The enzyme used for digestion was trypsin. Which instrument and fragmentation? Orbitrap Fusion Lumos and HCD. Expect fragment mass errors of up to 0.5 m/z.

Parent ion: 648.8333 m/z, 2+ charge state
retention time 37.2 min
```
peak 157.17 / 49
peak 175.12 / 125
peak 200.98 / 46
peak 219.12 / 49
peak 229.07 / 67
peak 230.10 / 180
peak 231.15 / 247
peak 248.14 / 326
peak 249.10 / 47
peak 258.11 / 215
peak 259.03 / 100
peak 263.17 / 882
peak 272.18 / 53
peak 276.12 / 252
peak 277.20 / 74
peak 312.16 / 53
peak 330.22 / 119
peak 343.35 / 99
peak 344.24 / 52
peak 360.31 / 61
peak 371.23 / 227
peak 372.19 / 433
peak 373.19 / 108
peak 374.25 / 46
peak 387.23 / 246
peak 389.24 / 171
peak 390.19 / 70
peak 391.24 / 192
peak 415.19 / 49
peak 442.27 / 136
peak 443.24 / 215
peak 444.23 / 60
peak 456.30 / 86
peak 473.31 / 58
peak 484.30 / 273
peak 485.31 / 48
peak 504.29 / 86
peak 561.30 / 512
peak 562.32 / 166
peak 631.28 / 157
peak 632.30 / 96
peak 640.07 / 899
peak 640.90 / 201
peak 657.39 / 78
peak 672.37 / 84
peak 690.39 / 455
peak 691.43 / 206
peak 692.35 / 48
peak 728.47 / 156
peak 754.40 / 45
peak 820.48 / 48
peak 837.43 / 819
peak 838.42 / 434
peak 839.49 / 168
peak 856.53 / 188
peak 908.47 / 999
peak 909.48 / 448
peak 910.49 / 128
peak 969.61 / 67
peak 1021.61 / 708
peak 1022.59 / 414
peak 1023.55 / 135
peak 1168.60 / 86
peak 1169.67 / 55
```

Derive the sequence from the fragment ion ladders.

For the precursor at m/z 648.8333 in charge state 2+, the neutral mass is 1295.652 Da.

y ions: C-terminus first, starting mass water plus a proton (19.018):
y1 175.12: +156.10 = R
y3 391.24: +216.12 = a gap (could be C + L/I, or D + T, or E + S, in either order)
y4 504.29: +113.05 = L/I
y5 561.30: +57.01 = G
y6 690.39: +129.09 = E
y7 837.43: +147.04 = F
y8 908.47: +71.04 = A
y9 1021.61: +113.14 = L/I
y10 1168.60: +146.99 = F
The gap from the last y ion to the whole peptide (MH+) is 128.06, which corresponds to K/Q

The b ladder begins at 1.007 (a proton) and is read from the N-terminus:
b2 276.12: +275.11 = a gap (could be F + K/Q, or K/Q + M(+15.99), in either order)
b3 389.24: +113.12 = L/I

Combined: (K/Q)FLAFEGL[gap 216.12]R. These steps give only the mass of each gap. Leu and Ile weigh the same, so both are written L.

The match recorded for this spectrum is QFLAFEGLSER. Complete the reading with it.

216.12: SE, 216.075 by calculation
The peptide's calculated mass is 1295.651 Da.

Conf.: 99%
What each peak is: 157.17 y1-H2O, 175.12 y1, 248.14 a2, 258.11 b2-H2O, 272.18 y5-H2O²⁺, 276.12 b2, 371.23 b3-H2O, 372.19 b3-NH3, 389.24 b3, 391.24 y3, 442.27 b4-H2O, 443.24 b4-NH3, 444.23 b4-NH3+i, 504.29 y4, 561.30 y5, 562.32 y5+i, 640.07 prec-H2O²⁺, 672.37 y6-H2O, 690.39 y6, 691.43 y6+i, 820.48 y7-NH3, 837.43 y7, 838.42 y7+i, 908.47 y8, 909.48 y8+i, 1021.61 y9, 1022.59 y9+i, 1168.60 y10, 1169.67 y10+i